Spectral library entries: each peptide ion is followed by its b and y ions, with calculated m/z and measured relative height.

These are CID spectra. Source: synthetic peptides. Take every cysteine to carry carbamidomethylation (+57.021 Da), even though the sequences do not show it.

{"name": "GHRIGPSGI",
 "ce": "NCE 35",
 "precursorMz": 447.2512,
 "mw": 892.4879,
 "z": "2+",
 "mz": [132.1019,189.1234,195.0876,261.1508,276.1554,309.6772,351.1888,353.1932,373.2082,381.7039,418.7405,430.2296,464.2728,521.2943,543.3137,618.3470,699.4148,705.3791,762.4006,836.4737],
 "intensity": [52,187,1370,60,121,469,2081,2382,2217,2876,734,10000,1305,1831,1466,183,2903,194,458,3],
 "ann": ["y1","y2","b2","b5²⁺","y3","b6²⁺","b3","b7²⁺","y4","b8²⁺","y8²⁺","y5","b4","b5","y6","b6","y7","b7","b8","y8"]}

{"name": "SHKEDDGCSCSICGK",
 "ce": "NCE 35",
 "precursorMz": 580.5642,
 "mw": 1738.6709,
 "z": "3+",
 "mz": [182.5861,204.1343,225.0982,239.1281,299.1350,353.1932,356.6485,362.6595,364.1649,385.1592,406.1755,465.1745,477.2490,482.2358,486.1908,508.6906,564.2810,572.2150,588.7059,597.2627,632.2219,688.7639,694.2498,712.2897,724.3116,758.2972,768.7792,769.3111,797.2900,811.3437,826.8267,929.3418,971.3743,1016.3738,1028.3958,1143.4227,1176.4044,1263.4365,1376.5205,1387.4923],
 "intensity": [88,1536,2345,717,612,906,1844,1279,5942,1368,1732,4370,3401,886,1581,2969,10000,3833,524,1862,1749,3054,2463,2401,7173,7993,3542,3831,2444,9878,579,2085,354,673,1144,425,96,44,50,47],
 "ann": ["y3²⁺","y2","b2","y4²⁺","b5²⁺","b3","b6²⁺","y6²⁺","y3","b7²⁺","y7²⁺","b8²⁺","y4","b4","y8²⁺","b9²⁺","y5","y10²⁺","b10²⁺","b5","b11²⁺","b12²⁺","y12²⁺","b6","y6","y13²⁺","b13²⁺","b7","b14²⁺","y7","y14²⁺","b8","y8","b9","y9","y10","b10","b11","b12","y12"]}

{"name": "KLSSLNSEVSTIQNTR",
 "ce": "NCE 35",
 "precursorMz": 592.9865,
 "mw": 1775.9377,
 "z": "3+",
 "mz": [175.1190,208.6288,242.1863,259.6377,276.1666,316.1797,322.1923,329.2183,365.7083,366.7036,390.2096,410.2196,416.2504,430.2296,459.7538,479.7638,518.2681,523.2798,529.3344,573.8037,624.8126,630.3457,631.3522,643.3774,681.3546,694.3750,724.8706,730.4094,732.3999,751.3965,768.3867,801.9203,819.4319,824.9286,859.4520,918.5003,958.5204,1045.5524,1047.5430,1134.5750,1146.6001,1259.6842,1387.7427,1501.7856],
 "intensity": [92,5,157,289,547,591,61,168,81,534,2788,1588,208,947,865,2411,10000,1385,266,2184,144,4619,3560,358,90,3167,52,166,1753,1500,101,723,3091,113,1588,478,1595,501,27,7,675,240,4,3],
 "ann": ["y1","b4²⁺","b2","y4²⁺","y2","y5²⁺","b6²⁺","b3","b7²⁺","y6²⁺","y3","y7²⁺","b4","b8²⁺","y8²⁺","b9²⁺","y4","b10²⁺","b5","b11²⁺","y11²⁺","b12²⁺","y5","b6","y12²⁺","b13²⁺","y13²⁺","b7","y6","b14²⁺","y14²⁺","b15²⁺","y7","y15²⁺","b8","y8","b9","b10","y9","y10","b11","b12","b13","b14"]}

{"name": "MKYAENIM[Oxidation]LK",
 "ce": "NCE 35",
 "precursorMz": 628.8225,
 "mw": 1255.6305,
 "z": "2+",
 "mz": [260.1427,260.1969,312.1465,317.6833,369.1680,407.2323,423.2061,494.2432,499.2277,499.2548,520.3163,555.7698,563.3022,623.2858,634.3593,737.3287,763.4019,834.4390,850.4128,997.4482,997.5023,1110.5322,1125.5973],
 "intensity": [1903,1903,17,4,5,554,1895,624,138,138,555,161,1741,256,404,138,1627,3706,409,10000,10000,710,292],
 "ann": ["b2","y2","b5²⁺","y5²⁺","b6²⁺","y3","b3","b4","b8²⁺","y8²⁺","y4","b9²⁺","y9²⁺","b5","y5","b6","y6","y7","b7","b8","y8","b9","y9"]}

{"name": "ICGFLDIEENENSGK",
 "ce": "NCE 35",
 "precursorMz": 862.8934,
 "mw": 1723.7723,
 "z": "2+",
 "mz": [274.1220,291.1663,331.1435,405.2092,478.2119,510.2356,534.2518,591.2960,624.2911,648.2947,697.8253,706.3229,726.3361,777.3373,806.3514,819.4069,906.3799,948.4495,1019.4640,1077.4921,1134.4910,1191.5350,1247.5750,1320.5776,1394.6434,1434.6206,1451.6649,1521.6526,1578.6741,1611.6956],
 "intensity": [945,410,955,926,2842,27,957,1799,73,2810,124,3079,355,3984,2791,3569,10000,1725,5122,1531,9736,505,6060,833,1010,808,5610,466,84,52],
 "ann": ["b2","y3","b3","y4","b4","y9²⁺","y5","b5","y11²⁺","y6","y12²⁺","b6","y13²⁺","y7","y14²⁺","b7","y8","b8","y9","b9","y10","b10","y11","b11","y12","b12","y13","b13","b14","y14"]}